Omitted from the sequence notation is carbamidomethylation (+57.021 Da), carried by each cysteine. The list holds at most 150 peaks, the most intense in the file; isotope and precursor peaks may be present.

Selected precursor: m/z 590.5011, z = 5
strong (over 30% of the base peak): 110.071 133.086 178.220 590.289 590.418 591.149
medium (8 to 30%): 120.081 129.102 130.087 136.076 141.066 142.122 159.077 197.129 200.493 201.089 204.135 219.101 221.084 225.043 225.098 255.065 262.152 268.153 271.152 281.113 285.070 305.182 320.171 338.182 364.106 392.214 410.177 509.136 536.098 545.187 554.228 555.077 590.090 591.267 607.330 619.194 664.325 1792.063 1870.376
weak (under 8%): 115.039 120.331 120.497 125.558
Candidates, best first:
- LSHILEM[Oxidation]DHFALVVHEQIQYHSTGK, 0.60
Neutral mass: 2947.469 Da
Annotated peaks: 204.135 (y2+ +GK), 305.182 (y3+ +T), 392.214 (y4+ +S), 664.325 (y11++), 338.182 (b3+ +LSH), 129.102 (y1-H2O+), 130.087 (y1-NH3+), 320.171 (b3-H2O+), 110.071 (Imm-H), 120.081 (Imm-F), 136.076 (Imm-Y)

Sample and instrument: Sample details: method: data-dependent acquisition. The proteins had been digested by trypsin. Fragmentation by HCD.